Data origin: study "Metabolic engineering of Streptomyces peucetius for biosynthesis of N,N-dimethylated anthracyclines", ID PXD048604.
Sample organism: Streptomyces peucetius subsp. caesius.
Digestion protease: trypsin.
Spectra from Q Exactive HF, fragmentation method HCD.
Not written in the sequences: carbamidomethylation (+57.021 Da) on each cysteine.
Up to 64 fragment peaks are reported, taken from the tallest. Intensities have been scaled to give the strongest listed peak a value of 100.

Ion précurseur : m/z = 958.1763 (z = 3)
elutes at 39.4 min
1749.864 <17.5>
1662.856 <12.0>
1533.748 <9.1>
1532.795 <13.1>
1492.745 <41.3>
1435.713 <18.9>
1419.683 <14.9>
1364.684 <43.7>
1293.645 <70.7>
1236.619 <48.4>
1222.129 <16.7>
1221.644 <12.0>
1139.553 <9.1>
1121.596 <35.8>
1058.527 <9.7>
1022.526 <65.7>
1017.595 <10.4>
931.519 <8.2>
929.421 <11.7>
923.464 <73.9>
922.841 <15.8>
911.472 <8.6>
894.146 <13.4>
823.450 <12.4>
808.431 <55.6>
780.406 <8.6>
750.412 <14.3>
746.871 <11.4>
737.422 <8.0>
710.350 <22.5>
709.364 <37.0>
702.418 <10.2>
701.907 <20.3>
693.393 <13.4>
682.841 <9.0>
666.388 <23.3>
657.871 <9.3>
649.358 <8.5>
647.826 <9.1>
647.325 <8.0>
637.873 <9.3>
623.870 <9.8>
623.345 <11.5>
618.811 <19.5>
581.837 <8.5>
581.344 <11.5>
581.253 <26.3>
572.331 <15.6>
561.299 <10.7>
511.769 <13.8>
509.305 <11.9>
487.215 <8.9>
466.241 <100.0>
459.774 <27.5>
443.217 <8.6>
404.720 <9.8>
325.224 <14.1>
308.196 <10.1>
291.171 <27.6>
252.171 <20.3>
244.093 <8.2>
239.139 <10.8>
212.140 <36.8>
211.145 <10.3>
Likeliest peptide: (+42.01)-M(+15.99)KIILTHEVSGLGAAGDVVDVKDGYAR
Estimated probability: 80%
Other possibilities: M(+15.99)K(+42.01)IILTHEVSGLGAAGDVVDVKDGYAR (10%)
The fragments leave the site open.
Protein: Large ribosomal subunit protein bL9 (rplI, A0ABY6IBA9)
Observed mass: 2871.507 Da
Explained peaks, assuming the first: 244.093 is internal AGD | 404.720 is y7 2+ | 466.241 is y4 | 511.769 is y9 2+ | 561.299 is y10 2+ | 618.811 is y11 2+ | 647.325 is y12 2+ | 647.826 is y12 2+ isotope | 682.841 is y13 2+ | 709.364 is y6 | 746.871 is y15 2+ | 808.431 is y7 | 923.464 is y8 | 1022.526 is y9 | 1121.596 is y10 | 1221.644 is y24 2+ | 1236.619 is y11 | 1293.645 is y12 | 1364.684 is y13 | 1435.713 is y14 | 1492.745 is y15 | 1662.856 is y17 | 1749.864 is y18